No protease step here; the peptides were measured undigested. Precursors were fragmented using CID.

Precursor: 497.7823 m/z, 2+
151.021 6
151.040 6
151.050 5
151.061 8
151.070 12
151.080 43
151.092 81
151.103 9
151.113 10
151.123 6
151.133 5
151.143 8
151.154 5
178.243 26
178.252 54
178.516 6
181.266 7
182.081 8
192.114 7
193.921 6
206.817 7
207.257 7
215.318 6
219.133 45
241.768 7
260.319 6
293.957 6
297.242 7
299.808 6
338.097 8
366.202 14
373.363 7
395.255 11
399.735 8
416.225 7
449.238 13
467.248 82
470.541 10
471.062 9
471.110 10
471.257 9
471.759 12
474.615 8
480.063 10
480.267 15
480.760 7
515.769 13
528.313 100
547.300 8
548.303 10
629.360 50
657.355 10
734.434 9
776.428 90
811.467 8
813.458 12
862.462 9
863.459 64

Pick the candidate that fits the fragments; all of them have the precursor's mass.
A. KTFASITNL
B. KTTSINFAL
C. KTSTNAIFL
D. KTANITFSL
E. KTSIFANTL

KTANITFSL, option D.

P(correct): 99%
Peak annotations: 219.133 y2, 366.202 y3, 449.238 y4-H2O, 467.248 y4, 528.313 b5, 629.360 b6, 776.428 b7, 863.459 b8